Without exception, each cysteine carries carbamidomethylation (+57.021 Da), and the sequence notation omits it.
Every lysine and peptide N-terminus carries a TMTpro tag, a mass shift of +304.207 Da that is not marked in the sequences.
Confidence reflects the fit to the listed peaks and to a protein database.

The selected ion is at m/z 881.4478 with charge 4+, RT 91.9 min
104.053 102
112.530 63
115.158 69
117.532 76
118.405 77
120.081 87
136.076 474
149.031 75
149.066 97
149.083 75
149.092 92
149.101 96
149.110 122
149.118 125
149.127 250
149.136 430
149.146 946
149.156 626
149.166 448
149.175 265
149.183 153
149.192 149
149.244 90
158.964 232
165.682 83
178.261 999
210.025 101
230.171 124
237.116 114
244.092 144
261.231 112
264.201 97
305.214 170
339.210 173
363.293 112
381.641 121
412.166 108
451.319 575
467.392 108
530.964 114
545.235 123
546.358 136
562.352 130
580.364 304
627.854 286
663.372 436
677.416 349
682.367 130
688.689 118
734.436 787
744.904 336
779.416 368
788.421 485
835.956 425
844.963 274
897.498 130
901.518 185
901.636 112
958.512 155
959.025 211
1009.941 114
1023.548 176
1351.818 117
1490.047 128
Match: KCVEEAYSLLNEYGDDMYGPEK (almost certain)
Modifications: only the fixed ones
Theoretical neutral mass: 3521.7516 Da
Mass error: +3.0 ppm
Share of listed intensity explained: 41%
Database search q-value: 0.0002
From protein: THUMP domain-containing protein 1 (Thumpd1, Q99J36)
Observed mass: 3521.762 Da
Order not shown by the fragments: K1-E5, L10-M17
Matched peaks: immonium M at 104.053; immonium Y at 136.076; int NE at 244.092; whole tag at 305.214; y3^2 at 339.210; y1 at 451.319; y2-18 at 562.352; y2 at 580.364; b5^2 at 627.854; b6^2 at 663.372; y3 at 677.416; y4 at 734.436; b7^2 at 744.904; b8-18^2 at 779.416; b8^2 at 788.421; b9-18^2 at 835.956; b9^2 at 844.963; y5 at 897.498

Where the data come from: Sample source (organism): Mus musculus. The enzyme used for digestion was trypsin. Run on Orbitrap Fusion Lumos, fragmented with HCD.